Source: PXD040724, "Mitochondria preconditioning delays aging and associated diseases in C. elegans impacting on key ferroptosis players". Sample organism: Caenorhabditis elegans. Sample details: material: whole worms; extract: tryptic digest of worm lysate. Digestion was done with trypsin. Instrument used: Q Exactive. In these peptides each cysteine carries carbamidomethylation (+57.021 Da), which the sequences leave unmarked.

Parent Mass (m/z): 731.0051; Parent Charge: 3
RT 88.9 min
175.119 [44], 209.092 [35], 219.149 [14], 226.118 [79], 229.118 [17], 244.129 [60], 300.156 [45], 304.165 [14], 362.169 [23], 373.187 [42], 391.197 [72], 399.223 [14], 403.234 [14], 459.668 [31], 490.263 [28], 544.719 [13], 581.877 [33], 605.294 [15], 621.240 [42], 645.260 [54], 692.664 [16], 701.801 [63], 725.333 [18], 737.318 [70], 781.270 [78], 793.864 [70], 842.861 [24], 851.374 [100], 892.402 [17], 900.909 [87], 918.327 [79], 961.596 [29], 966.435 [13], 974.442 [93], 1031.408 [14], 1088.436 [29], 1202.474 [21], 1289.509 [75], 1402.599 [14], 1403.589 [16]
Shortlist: {"DKFVDLAISNGLHCGGCGDR": "99%"}
Molecular formula: C90H143N29O31S2; Calculated monoisotopic mass: 2189.9946 Da; Precursor mass error: -0.5 ppm; Explained intensity: 90%; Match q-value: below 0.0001; Source protein: Probable 4-aminobutyrate aminotransferase, mitochondrial (gta-1, Q21217); Protein's organism: Caenorhabditis elegans; Residues the ladder does not order: G15-D19
Fragment annotation: 851.374 (y16^2), 974.442 (y18^2), 900.909 (y17^2), 918.327 (y8), 226.118 (b2-18), 781.270 (y7), 1289.509 (y12), 391.197 (b3), 737.318 (y14^2), 793.864 (y15^2), 701.801 (y13^2), 244.129 (b2), 645.260 (y12^2), 300.156 (internal DLA), 175.119 (y1), 373.187 (b3-18), 621.240 (y6), 459.668 (y8^2), 1088.436 (y10), 490.263 (b4), 842.861 (y16-17^2), 362.169 (internal FVD), 1202.474 (y11), 725.333 (precursor-17^3), 892.402 (y17-17^2), 229.118 (internal DL), 692.664 (y19^3), 605.294 (b5), 1031.408 (y9), 1402.599 (y13), 399.223 (internal VDLA), 544.719 (y10^2)